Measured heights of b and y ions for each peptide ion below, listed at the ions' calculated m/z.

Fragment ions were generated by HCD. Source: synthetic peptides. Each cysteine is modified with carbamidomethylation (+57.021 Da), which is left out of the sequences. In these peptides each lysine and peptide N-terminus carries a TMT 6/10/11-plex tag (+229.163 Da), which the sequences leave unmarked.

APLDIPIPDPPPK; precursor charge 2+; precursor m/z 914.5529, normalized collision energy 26
<peaks>
#1 301.207|0.050 = b1
#2 473.328|0.030 = y2
#3 570.381|0.030 = y3
#4 626.371|0.140 = b4
#5 667.434|1.000 = y4
#6 739.455|0.130 = b5
#7 764.453|0.030 = y12²⁺
#8 879.514|0.040 = y6
#9 949.592|0.050 = b7
#10 1089.651|0.030 = y8
#11 1161.672|0.270 = b9
#12 1202.735|0.010 = y9
</peaks>

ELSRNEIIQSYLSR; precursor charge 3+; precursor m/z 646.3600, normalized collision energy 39
<peaks>
#1 175.119|1.000 = y1
#2 262.151|0.190 = y2
#3 358.219|0.480 = b4²⁺
#4 359.213|0.320 = b1
#5 375.235|0.150 = y3
#6 415.240|0.180 = b5²⁺
#7 472.297|0.230 = b2
#8 479.761|0.810 = b6²⁺
#9 536.303|0.440 = b7²⁺
#10 538.298|0.170 = y4
#11 559.329|0.230 = b3
#12 592.845|0.420 = b8²⁺
#13 625.330|0.520 = y5
#14 656.875|0.740 = b9²⁺
#15 689.875|0.030 = y11²⁺
#16 700.391|0.850 = b10²⁺
#17 715.430|0.030 = b4
#18 733.392|0.060 = y12²⁺
#19 753.389|0.570 = y6
#20 781.922|0.340 = b11²⁺
#21 789.934|0.260 = y13²⁺
#22 838.464|0.130 = b12²⁺
#23 866.473|0.560 = y7
#24 881.980|0.160 = b13²⁺
#25 958.516|0.040 = b6
#26 979.557|0.250 = y8
#27 1071.600|0.030 = b7
#28 1108.600|0.070 = y9
#29 1222.643|0.100 = y10
</peaks>

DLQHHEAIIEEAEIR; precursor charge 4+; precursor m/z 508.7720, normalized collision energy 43
<peaks>
#1 175.119|0.340 = y1
#2 288.203|0.530 = y2
#3 330.505|0.010 = b6³⁺
#4 345.197|0.120 = b1
#5 354.184|0.010 = b7³⁺
#6 362.203|0.070 = b4²⁺
#7 417.246|0.340 = y3
#8 430.230|0.010 = y7²⁺
#9 430.732|0.420 = b5²⁺
#10 458.281|0.100 = b2
#11 488.283|0.300 = y4
#12 495.254|1.000 = b6²⁺
#13 530.772|0.860 = b7²⁺
#14 586.340|0.390 = b3
#15 617.325|0.220 = y5
#16 723.399|0.540 = b4
#17 746.368|0.130 = y6
#18 859.452|0.020 = y7
#19 860.458|0.020 = b5
</peaks>

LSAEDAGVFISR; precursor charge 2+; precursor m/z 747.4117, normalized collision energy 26
<peaks>
#1 175.119|0.140 = y1
#2 262.151|0.060 = y2
#3 343.254|0.380 = b1
#4 375.235|0.030 = y3
#5 430.286|0.100 = b2
#6 501.323|0.080 = b3
#7 522.303|0.040 = y4
#8 630.366|0.140 = b4
#9 678.393|0.040 = y6
#10 745.393|0.980 = b5
#11 749.430|1.000 = y7
#12 816.430|0.040 = b6
#13 864.457|0.140 = y8
#14 873.452|0.100 = b7
#15 972.520|0.190 = b8
#16 993.500|0.080 = y9
#17 1064.537|0.120 = y10
#18 1119.588|0.130 = b9
#19 1151.569|0.400 = y11
#20 1232.672|0.070 = b10
#21 1319.704|0.070 = b11
</peaks>

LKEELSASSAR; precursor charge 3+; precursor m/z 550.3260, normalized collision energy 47
<peaks>
#1 175.119|1.000 = y1
#2 246.156|0.130 = y2
#3 333.188|0.100 = y3
#4 343.254|0.250 = b1
#5 350.760|0.110 = b2²⁺
#6 415.281|0.250 = b3²⁺
#7 420.220|0.090 = y4
#8 479.802|0.640 = b4²⁺
#9 491.257|0.110 = y5
#10 536.344|0.210 = b5²⁺
#11 578.289|0.170 = y6
#12 579.860|0.350 = b6²⁺
#13 615.379|0.110 = b7²⁺
#14 653.862|0.060 = y10²⁺
#15 658.895|0.050 = b8²⁺
#16 691.373|0.160 = y7
#17 737.930|0.030 = b10²⁺
#18 820.416|0.090 = y8
#19 949.458|0.070 = y9
#20 958.597|0.020 = b4
</peaks>

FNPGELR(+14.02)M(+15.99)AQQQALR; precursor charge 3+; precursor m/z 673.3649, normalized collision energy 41
<peaks>
#1 175.119|0.580 = y1
#2 288.203|0.050 = y2
#3 359.240|0.060 = y3
#4 377.239|0.420 = b1
#5 487.299|0.070 = y4
#6 491.282|1.000 = b2
#7 529.303|0.060 = b7²⁺
#8 588.334|0.030 = b3
#9 615.357|0.130 = y5
#10 622.848|0.030 = y10²⁺
#11 638.339|0.030 = b9²⁺
#12 645.356|0.260 = b4
#13 702.369|0.030 = b10²⁺
#14 743.416|0.110 = y6
#15 766.398|0.030 = b11²⁺
#16 774.398|0.680 = b5
#17 814.453|0.250 = y7
#18 887.482|0.160 = b6
#19 961.488|0.020 = y8
</peaks>

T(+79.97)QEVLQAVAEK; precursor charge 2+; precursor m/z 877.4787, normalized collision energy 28
<peaks>
#1 376.276|1.000 = y1
#2 411.184|0.710 = b1
#3 505.318|0.360 = y2
#4 539.243|0.070 = b2
#5 576.355|0.690 = y3
#6 668.285|0.310 = b3
#7 675.424|0.330 = y4
#8 746.461|0.510 = y5
#9 767.354|0.410 = b4
#10 874.520|0.440 = y6
#11 880.438|0.310 = b5
#12 987.604|0.570 = y7
#13 1008.496|0.140 = b6
#14 1079.534|0.110 = b7
#15 1086.672|0.220 = y8
#16 1178.602|0.120 = b8
#17 1215.715|0.160 = y9
#18 1343.773|0.380 = y10
#19 1378.682|0.110 = b10
</peaks>

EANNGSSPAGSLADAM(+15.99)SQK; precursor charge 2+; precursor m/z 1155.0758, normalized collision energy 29
<peaks>
#1 359.213|0.420 = b1
#2 376.276|0.580 = y1
#3 430.250|0.270 = b2
#4 504.334|0.190 = y2
#5 544.293|0.280 = b3
#6 591.366|0.360 = y3
#7 658.336|0.360 = b4
#8 710.869|0.040 = y12²⁺
#9 715.357|0.200 = b5
#10 738.402|0.130 = y4
#11 802.389|0.470 = b6
#12 809.439|0.670 = y5
#13 889.421|1.000 = b7
#14 924.466|0.220 = y6
#15 975.973|0.040 = y18²⁺
#16 995.503|0.190 = y7
#17 1057.511|0.360 = b9
#18 1108.587|0.160 = y8
#19 1195.619|0.080 = y9
#20 1201.565|0.210 = b11
#21 1252.641|0.250 = y10
#22 1314.649|0.190 = b12
#23 1385.686|0.220 = b13
#24 1420.730|0.390 = y12
#25 1500.713|0.750 = b14
#26 1507.762|0.120 = y13
#27 1571.750|0.110 = b15
#28 1651.816|0.110 = y15
#29 1718.785|0.080 = b16
</peaks>

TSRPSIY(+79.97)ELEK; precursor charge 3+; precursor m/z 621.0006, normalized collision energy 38
<peaks>
#1 287.679|0.460 = b3²⁺
#2 331.218|0.100 = b1
#3 336.206|0.050 = b4²⁺
#4 376.276|1.000 = y1
#5 379.722|0.490 = b5²⁺
#6 418.250|0.090 = b2
#7 436.264|0.170 = b6²⁺
#8 505.318|0.630 = y2
#9 557.778|0.190 = b7²⁺
#10 574.351|0.190 = b3
#11 618.402|0.530 = y3
#12 622.300|0.400 = b8²⁺
#13 644.325|0.100 = y8²⁺
#14 678.842|0.230 = b9²⁺
#15 743.363|0.300 = b10²⁺
#16 747.445|0.270 = y4
#17 765.892|0.050 = y10²⁺
#18 990.475|0.290 = y5
#19 1103.559|0.130 = y6
#20 1190.591|0.050 = y7
#21 1243.592|0.040 = b8
#22 1287.644|0.130 = y8
#23 1485.719|0.030 = b10
</peaks>

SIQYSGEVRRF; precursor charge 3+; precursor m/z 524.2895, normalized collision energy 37
<peaks>
#1 166.086|0.130 = y1
#2 289.182|0.410 = y4²⁺
#3 317.202|0.450 = b1
#4 322.187|0.120 = y2
#5 430.286|0.680 = b2
#6 507.262|0.060 = y8²⁺
#7 558.345|1.000 = b3
#8 571.291|0.070 = y9²⁺
#9 577.357|0.060 = y4
#10 625.341|0.140 = b9²⁺
#11 703.391|0.080 = b10²⁺
#12 721.408|0.330 = b4
#13 763.421|0.060 = y6
#14 808.440|0.140 = b5
#15 850.453|0.070 = y7
#16 865.462|0.070 = b6
#17 994.504|0.150 = b7
#18 1013.516|0.100 = y8
</peaks>

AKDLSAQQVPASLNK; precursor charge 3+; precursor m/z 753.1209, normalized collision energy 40
<peaks>
#1 301.207|0.110 = b1
#2 302.205|0.030 = y3²⁺
#3 329.736|0.050 = b2²⁺
#4 376.276|0.880 = y1
#5 387.250|0.660 = b3²⁺
#6 429.766|0.070 = y6²⁺
#7 443.792|0.130 = b4²⁺
#8 487.308|0.400 = b5²⁺
#9 490.319|0.450 = y2
#10 522.826|0.250 = b6²⁺
#11 586.856|0.730 = b7²⁺
#12 603.403|0.160 = y3
#13 642.877|0.050 = y10²⁺
#14 650.885|0.750 = b8²⁺
#15 690.435|0.350 = y4
#16 700.419|0.170 = b9²⁺
#17 761.472|0.230 = y5
#18 773.492|0.220 = b3
#19 858.525|1.000 = y6
#20 886.576|0.050 = b4
#21 941.544|0.030 = b14²⁺
#22 957.593|0.090 = y7
#23 973.608|0.120 = b5
#24 1044.645|0.140 = b6
#25 1172.704|0.210 = b7
#26 1300.763|0.160 = b8
</peaks>

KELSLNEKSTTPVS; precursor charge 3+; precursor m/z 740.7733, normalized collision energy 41
<peaks>
#1 106.050|0.020 = y1
#2 205.118|0.140 = y2
#3 294.218|0.170 = b1²⁺
#4 302.171|0.370 = y3
#5 358.739|1.000 = b2²⁺
#6 403.219|0.050 = y4
#7 415.281|0.470 = b3²⁺
#8 458.797|0.660 = b4²⁺
#9 515.339|0.170 = b5²⁺
#10 572.361|0.370 = b6²⁺
#11 587.428|0.250 = b1
#12 636.882|0.250 = b7²⁺
#13 716.471|0.250 = b2
#14 815.511|0.140 = b8²⁺
#15 829.555|0.130 = b3
#16 859.027|0.140 = b9²⁺
#17 909.551|0.070 = b10²⁺
#18 916.587|0.200 = b4
#19 948.556|0.020 = y7
#20 1029.671|0.070 = b5
#21 1143.714|0.120 = b6
#22 1191.642|0.020 = y9
#23 1272.756|0.100 = b7
</peaks>

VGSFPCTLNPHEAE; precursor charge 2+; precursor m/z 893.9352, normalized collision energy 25
<peaks>
#1 329.239|0.060 = b1
#2 386.260|0.020 = b2
#3 473.292|0.040 = b3
#4 485.199|0.120 = y4
#5 582.252|0.540 = y5
#6 620.361|0.180 = b4
#7 696.295|0.080 = y6
#8 720.369|0.400 = b11²⁺
#9 784.890|1.000 = b12²⁺
#10 809.379|0.020 = y7
#11 820.409|0.570 = b13²⁺
#12 877.444|0.040 = b6
#13 910.427|0.010 = y8
#14 978.492|0.060 = b7
#15 1091.576|0.130 = b8
#16 1167.510|0.050 = y10
#17 1205.619|0.480 = b9
#18 1458.632|0.020 = y13
</peaks>